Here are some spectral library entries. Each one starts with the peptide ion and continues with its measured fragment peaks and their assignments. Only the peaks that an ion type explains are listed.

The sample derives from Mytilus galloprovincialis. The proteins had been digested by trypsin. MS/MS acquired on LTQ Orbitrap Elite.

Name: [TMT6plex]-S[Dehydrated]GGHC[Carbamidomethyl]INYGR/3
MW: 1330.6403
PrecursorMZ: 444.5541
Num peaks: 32
110.071 999 Imm-H
112.087 28 Imm-R-17
133.043 297 Imm-C(cam)
136.076 105 Imm-Y
158.092 82 y1-17
175.119 164 y1
215.114 75 y2-17
228.135 44 internal IN
230.170 450 whole tag
232.140 75 y2
246.127 151 internal C[Carbamidomethyl]I-28
250.119 110 internal NY-28
274.123 35 internal C[Carbamidomethyl]I
278.114 54 internal NY
299.193 48 b1
328.218 17 a2
335.135 14 internal NYG
356.214 140 b2
378.178 85 y3-17
385.240 232 a3
388.163 65 internal C[Carbamidomethyl]IN
395.204 146 y3
413.235 947 b3
492.220 137 y4-17
509.247 451 y4
522.299 263 a4
550.294 394 b4
622.332 338 y5
682.329 23 a5
710.322 15 b5
765.337 37 y6-17
782.361 373 y6
Confidence in the match: 0.90

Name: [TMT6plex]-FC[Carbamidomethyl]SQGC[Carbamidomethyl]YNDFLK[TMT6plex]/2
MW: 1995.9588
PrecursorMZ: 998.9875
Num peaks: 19
133.043 32 Imm-C(cam)
136.075 85 Imm-Y
230.170 999 whole tag
349.243 182 a1
376.275 221 y1
377.237 165 b1
509.275 57 a2
537.268 151 b2
724.363 124 a4
752.359 252 b4
781.381 44 a5
809.378 275 b5
941.411 45 a6
969.409 98 b6
1028.547 19 y6
1188.589 217 y7
1245.612 138 y8
1620.717 62 y11
1621.700 75 b11
Confidence in the match: 0.99

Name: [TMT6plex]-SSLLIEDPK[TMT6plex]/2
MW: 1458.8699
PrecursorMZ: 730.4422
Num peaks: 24
213.087 44 internal DP
230.170 498 whole tag
289.207 43 a1
314.207 15 internal SLL
317.202 99 b1
376.239 39 a2
376.276 119 y1
386.222 13 b2-18
404.234 149 b2
473.328 999 y2
489.323 101 a3
499.306 34 b3-18
517.317 257 b3
588.355 22 y3
602.406 46 a4
630.401 342 b4
715.491 33 a5
717.397 41 y4
743.484 178 b5
830.479 58 y5
872.532 75 b6
943.557 48 y6
987.552 542 b7
1143.673 26 y8
Confidence in the match: 0.99

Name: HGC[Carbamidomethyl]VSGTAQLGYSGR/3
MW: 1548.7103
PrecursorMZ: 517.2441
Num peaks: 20
101.071 183 Imm-Q
110.071 348 Imm-H
136.076 304 Imm-Y
158.093 89 y1-17
175.120 160 y1
195.088 167 b2
215.115 77 y2-17
232.140 58 y2
302.147 126 y3-17
319.175 58 y3
355.119 164 b3
426.193 107 a4
454.187 84 b4
482.238 122 y4
539.259 999 y5
598.242 142 b6
652.342 514 y6
681.279 244 b7-18
763.372 129 y7-17
780.398 106 y7
Confidence in the match: 0.99